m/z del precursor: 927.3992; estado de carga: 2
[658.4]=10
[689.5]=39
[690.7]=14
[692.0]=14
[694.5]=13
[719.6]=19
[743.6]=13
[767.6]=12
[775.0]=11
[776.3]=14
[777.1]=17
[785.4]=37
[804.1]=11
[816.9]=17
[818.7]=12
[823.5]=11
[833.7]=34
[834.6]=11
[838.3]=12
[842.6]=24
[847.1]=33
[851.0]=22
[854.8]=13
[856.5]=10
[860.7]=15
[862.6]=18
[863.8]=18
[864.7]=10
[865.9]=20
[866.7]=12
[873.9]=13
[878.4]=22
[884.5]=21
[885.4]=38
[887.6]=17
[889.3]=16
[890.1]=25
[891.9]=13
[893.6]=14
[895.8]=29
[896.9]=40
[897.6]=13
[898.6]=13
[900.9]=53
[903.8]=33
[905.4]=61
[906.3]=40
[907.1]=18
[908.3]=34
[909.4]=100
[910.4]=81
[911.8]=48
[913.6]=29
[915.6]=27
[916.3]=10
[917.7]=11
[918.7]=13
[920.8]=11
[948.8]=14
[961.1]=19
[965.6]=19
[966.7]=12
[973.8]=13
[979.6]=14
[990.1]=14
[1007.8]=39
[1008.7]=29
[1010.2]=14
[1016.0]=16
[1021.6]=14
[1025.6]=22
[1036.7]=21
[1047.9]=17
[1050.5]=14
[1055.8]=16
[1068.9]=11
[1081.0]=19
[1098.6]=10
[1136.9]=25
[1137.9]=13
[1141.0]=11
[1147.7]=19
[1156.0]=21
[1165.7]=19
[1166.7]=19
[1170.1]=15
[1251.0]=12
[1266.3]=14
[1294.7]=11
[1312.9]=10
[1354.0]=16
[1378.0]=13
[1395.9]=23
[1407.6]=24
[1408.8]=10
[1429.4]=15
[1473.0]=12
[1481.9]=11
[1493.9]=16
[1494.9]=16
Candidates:
#1 VWSESEESSGSPDMAQK (confidence 90%)
Mods: none; Molecular formula: C76H116N20O32S; Cleavages seen: 6 of 16; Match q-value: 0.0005; Organism: Selaginella moellendorffii; Precursor neutral mass: 1852.784 Da
Assignments:
689.5  y6
1007.8  y10
833.7  y8
1008.7  y10 13C
1136.9  y11
1147.7  b11-H2O
1165.7  b11
1021.6  b9
918.7  precursor-H2O 2+
1137.9  y11 13C
834.6  y8 13C
920.8  y9
1481.9  y14

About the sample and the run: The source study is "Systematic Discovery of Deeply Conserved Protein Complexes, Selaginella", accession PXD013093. Sample species: Selaginella moellendorffii. Experimental condition: run type: fraction series; material: green tissue; extract: native protein extract, size exclusion chromatography; fraction: SEC fraction 23. Proteins were subjected to digestion with trypsin. MS used: Orbitrap Fusion Lumos. Expect fragment mass errors of up to 0.5 m/z.